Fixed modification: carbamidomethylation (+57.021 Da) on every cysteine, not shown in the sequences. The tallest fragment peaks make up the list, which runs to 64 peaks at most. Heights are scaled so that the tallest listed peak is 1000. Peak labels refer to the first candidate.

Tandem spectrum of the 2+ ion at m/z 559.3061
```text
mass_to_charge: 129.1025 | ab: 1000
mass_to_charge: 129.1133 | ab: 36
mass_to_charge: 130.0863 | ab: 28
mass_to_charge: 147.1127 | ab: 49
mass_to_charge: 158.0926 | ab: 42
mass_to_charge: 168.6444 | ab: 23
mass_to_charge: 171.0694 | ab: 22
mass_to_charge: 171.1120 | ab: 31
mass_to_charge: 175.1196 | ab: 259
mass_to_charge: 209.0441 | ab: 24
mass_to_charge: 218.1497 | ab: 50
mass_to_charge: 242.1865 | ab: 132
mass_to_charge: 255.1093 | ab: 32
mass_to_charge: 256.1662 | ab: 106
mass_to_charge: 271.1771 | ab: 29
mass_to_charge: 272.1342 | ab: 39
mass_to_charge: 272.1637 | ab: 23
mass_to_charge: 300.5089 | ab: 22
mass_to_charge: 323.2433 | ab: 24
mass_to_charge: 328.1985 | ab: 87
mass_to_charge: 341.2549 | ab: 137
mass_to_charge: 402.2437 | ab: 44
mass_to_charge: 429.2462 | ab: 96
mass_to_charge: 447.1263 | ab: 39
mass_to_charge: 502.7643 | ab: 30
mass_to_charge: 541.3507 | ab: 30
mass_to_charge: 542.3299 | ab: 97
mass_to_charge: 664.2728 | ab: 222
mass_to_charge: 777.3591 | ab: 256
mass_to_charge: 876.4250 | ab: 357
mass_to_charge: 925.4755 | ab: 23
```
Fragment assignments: y1 +K = 147.11 | y2 +A = 218.15 | y6 = 664.27 | y7 +I = 777.36 | y8 +V = 876.43 | y9++ +K = 502.76 | b2 +IK = 242.19 | b3 +V = 341.25 | y1-H2O = 129.10 | y1-NH3 = 130.09 | b3-H2O = 323.24 | internal GNCD = 447.13
Likeliest peptide: IKVIGNCDAK (99%)
Modified residues: only the fixed ones | Chemical formula: C47H84N14O15S | Share of listed intensity explained: 69% | Source protein: Asparaginyl-tRNA synthetase (NARS2, Q96I59) | Species: Homo sapiens | Precursor neutral mass: 1116.598 Da

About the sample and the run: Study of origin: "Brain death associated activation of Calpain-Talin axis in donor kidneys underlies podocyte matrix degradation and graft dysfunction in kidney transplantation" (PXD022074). Organism of origin: Homo sapiens. Experimental condition: run type: fraction series; material: kidney cortex biopsy, pooled; fraction: gel slice 13. enzyme=trypsin. Data acquired on Q Exactive HF.